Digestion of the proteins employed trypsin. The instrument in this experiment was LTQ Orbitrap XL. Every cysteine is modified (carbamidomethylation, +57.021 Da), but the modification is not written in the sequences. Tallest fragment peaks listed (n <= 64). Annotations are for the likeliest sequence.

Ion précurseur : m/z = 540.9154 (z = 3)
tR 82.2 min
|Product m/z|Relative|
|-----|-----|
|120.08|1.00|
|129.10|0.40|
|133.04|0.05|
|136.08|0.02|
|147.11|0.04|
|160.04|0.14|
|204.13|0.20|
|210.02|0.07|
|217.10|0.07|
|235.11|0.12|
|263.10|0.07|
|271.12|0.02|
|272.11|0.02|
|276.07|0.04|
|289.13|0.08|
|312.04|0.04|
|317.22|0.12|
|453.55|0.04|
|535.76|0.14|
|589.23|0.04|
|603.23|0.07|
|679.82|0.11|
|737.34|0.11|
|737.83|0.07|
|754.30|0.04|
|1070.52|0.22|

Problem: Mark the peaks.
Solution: 147.11 [y1] | 204.13 [y2] | 317.22 [y3] | 1070.52 [y9] | 535.76 [y9^2] | 679.82 [y11^2] | 453.55 [y11^3] | 737.34 [y12^2] | 263.10 [b2] | 603.23 [b9^2] | 737.83 [b12^2] | 129.10 [y1-H2O] | 235.11 [a2] | 276.07 [DC internal] | 289.13 [CK internal] | 754.30 [PCEMHV internal] | 120.08 [immonium F] | 133.04 [immonium C(cam)]

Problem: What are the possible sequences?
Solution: FDCKPCEMHVIGK, high